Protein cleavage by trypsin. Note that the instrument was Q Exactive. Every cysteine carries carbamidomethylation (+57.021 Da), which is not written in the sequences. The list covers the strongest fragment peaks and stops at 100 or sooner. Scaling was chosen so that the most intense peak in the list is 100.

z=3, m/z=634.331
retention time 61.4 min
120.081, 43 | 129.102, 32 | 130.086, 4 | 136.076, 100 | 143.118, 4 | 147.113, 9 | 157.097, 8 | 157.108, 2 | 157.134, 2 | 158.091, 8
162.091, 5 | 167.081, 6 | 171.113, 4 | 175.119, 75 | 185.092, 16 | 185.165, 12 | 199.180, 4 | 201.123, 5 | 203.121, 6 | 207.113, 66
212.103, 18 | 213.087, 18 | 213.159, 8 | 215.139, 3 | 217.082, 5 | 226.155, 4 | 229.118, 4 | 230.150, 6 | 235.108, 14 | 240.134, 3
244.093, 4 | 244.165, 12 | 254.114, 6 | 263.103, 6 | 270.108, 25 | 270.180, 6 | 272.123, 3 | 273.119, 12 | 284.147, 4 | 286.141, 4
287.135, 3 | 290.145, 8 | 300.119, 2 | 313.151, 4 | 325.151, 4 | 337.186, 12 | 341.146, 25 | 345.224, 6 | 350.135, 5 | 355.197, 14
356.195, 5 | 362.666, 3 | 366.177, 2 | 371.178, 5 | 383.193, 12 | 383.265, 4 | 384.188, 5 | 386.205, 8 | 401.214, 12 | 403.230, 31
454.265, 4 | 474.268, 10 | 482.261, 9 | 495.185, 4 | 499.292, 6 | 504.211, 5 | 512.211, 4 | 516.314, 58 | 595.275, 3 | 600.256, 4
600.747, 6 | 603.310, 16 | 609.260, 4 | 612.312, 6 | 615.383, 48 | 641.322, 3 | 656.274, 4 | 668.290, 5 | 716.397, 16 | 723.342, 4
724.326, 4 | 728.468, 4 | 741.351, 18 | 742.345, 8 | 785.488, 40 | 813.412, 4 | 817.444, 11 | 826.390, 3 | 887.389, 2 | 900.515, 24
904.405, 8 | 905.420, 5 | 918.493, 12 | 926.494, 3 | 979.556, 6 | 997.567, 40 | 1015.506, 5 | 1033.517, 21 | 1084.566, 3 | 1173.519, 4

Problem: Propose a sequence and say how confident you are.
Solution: TKGNPNEYPDGLVILDR
Probability: 99%

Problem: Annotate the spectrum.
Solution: immonium Y 136.076, int GL-CO 143.118, y1-H2O 157.108, y1-NH3 158.091, int GL 171.113, y1 175.119, int PD-CO 185.092, int LV-CO 185.165, int LD-CO 201.123, int NP 212.103, int PD 213.087, int LV 213.159, int LD 229.118, b2 230.150, int NE 244.093, int PDG 270.108, int GLV 270.180, y2-NH3 273.119, int DGL 286.141, y2 290.145, int PNE 341.146, b7-NH3(2+) 362.666, b7(2+) 371.178, int PDGL 383.193, int GLVI 383.265, b4-NH3 384.188, y3-NH3 386.205, b4 401.214, y3 403.230, int PDGLV 482.261, y9(2+) 499.292, int PNEY 504.211, y4 516.314, b6 612.312, y5 615.383, b7-H2O 723.342, b7-NH3 724.326, y6 728.468, b7 741.351, y7 785.488, b8-NH3 887.389, y8 900.515, y9-H2O 979.556, y9 997.567, b11 1173.519

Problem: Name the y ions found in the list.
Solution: y1, y2, y3, y4, y5, y6, y7, y8 and y9.

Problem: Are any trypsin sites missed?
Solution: 1 missed: after K2.

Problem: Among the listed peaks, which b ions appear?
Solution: b2, b4, b6, b7 and b11.

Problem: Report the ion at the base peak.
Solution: At m/z 136.076 the ion is immonium Y, which denotes the immonium ion of tyrosine.